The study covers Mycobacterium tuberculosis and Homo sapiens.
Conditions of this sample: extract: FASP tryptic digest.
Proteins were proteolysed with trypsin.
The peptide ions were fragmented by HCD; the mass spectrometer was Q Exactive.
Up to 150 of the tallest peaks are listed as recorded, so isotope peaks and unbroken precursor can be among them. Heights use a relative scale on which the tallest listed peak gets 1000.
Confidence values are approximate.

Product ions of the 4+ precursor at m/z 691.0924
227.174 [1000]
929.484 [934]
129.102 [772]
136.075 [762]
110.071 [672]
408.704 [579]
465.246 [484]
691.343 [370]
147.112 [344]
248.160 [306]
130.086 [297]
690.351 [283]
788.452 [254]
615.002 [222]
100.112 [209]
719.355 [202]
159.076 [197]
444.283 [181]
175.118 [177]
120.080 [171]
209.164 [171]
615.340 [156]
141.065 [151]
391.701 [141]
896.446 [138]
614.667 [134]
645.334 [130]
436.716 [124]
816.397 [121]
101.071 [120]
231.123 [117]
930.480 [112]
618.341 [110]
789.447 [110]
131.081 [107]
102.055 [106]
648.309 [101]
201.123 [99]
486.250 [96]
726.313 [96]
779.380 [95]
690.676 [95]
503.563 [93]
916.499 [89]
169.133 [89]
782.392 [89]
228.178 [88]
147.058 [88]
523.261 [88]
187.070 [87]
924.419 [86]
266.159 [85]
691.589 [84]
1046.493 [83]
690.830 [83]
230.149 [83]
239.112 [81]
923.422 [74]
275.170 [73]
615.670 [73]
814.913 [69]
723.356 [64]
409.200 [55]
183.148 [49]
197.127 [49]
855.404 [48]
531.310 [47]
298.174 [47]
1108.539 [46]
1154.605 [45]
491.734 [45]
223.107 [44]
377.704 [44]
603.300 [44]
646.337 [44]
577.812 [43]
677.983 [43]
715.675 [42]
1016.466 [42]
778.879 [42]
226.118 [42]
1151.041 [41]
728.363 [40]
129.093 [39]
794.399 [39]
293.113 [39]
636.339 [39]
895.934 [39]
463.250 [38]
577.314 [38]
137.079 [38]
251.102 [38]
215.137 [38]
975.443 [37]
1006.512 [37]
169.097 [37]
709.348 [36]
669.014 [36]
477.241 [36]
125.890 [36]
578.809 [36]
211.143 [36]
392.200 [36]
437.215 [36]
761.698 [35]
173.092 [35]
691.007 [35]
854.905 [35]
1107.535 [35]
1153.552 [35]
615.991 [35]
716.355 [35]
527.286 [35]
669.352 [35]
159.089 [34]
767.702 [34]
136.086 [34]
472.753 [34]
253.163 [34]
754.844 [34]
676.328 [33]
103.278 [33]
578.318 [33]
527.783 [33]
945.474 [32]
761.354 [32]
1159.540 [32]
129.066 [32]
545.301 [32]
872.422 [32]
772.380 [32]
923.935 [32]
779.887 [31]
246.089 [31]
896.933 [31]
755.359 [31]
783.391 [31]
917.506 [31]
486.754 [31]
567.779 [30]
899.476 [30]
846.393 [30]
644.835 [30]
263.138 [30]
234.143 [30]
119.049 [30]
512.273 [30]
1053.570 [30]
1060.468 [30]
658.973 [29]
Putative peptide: ADYEKHKVYAC[+71.0371]EVTHQGLSSPVTK
Confidence in the match: 70%
Could also be: none close
Observed mass: 2760.340 Da
Labelled peaks:
101.07: Imm-Q
102.06: Imm-E
110.07: Imm-H
129.10: y(1)-H2O
130.09: y(1)-NH3
136.08: Imm-Y
137.08: Imm-Y isotope
147.11: y(1)
159.08: a(2)
187.07: b(2)
230.15: y(2)-H2O
248.16: y(2)
266.16: y(5)^2
298.17: internal PVT
436.72: b(7)^2
437.22: b(7)^2 isotope
444.28: y(4)
477.24: b(8)-H2O^2
486.25: b(8)^2
486.75: b(8)^2 isotope
503.56: b(12)^3
527.29: y(10)^2
527.78: y(10)^2 isotope
531.31: y(5)
567.78: b(9)^2
577.81: y(11)^2
578.32: y(11)^2 isotope
603.30: b(10)^2
618.34: y(6)
726.31: b(6)-H2O
754.84: b(12)^2
778.88: y(14)^2
788.45: y(8)
854.91: b(14)^2
855.40: b(7)-NH3
872.42: b(7)
895.93: y(16)^2
899.48: y(9)-NH3
916.50: y(9)
917.51: y(9) isotope
923.42: b(15)^2
945.47: y(17)^2
1053.57: y(10)
1107.54: b(19)-NH3^2
1151.04: b(20)-NH3^2
1154.61: y(11)
1159.54: b(20)^2